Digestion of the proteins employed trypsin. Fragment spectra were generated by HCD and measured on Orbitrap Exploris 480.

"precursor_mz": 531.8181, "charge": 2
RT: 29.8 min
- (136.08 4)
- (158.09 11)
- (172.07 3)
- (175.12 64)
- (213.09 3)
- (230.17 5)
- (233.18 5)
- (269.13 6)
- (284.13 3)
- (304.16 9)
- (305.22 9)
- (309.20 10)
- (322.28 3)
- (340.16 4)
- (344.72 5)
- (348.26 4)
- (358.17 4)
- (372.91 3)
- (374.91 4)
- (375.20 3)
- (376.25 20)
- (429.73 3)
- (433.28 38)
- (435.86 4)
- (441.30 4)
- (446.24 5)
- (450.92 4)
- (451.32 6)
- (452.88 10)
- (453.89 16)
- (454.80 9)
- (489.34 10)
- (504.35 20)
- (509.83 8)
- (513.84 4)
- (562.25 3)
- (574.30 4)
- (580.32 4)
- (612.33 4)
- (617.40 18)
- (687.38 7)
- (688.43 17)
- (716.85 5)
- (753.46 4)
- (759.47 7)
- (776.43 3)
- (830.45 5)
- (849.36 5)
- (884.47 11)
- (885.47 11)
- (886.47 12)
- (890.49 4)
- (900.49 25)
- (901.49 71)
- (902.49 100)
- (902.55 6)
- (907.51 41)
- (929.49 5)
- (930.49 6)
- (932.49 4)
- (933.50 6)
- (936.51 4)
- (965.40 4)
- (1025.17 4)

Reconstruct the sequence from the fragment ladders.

For the precursor at m/z 531.8181 in charge state 2+, the neutral mass is 1061.622 Da.

The y ions, taken from the C-terminus, build up from water plus a proton (19.018):
y1 175.12: +156.10 = R
y2 304.16: +129.04 = E
y3 375.20: +71.04 = A
y4 446.24: +71.04 = A
y5 574.30: +128.06 = Q
y6 687.38: +113.08 = L/I
Delta (MH+ - last y): 375.25 = A with the terminal +304.21

b series | from N-terminus | start H+ (1.007):
b1 376.25: +375.24 = A with the terminal +304.21
b2 489.34: +113.09 = L/I
b3 617.40: +128.06 = Q
b4 688.43: +71.03 = A
b5 759.47: +71.04 = A
Final b -> MH+ less water: 285.15 = tentatively E + R, or V + W, order unknown

The match is the peptide (tmtpro)-ALQAAER. Its calculated mass is 1061.615 Da. The ladders do not distinguish L from I.

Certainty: 99%
Identified fragments: 158.09 -> y1-NH3, 175.12 -> y1, 304.16 -> y2, 305.22 -> cleaved tag, 348.26 -> a1, 358.17 -> y3-NH3, 375.20 -> y3, 376.25 -> b1, 446.24 -> y4, 489.34 -> b2, 574.30 -> y5, 617.40 -> b3, 687.38 -> y6, 688.43 -> b4, 759.47 -> b5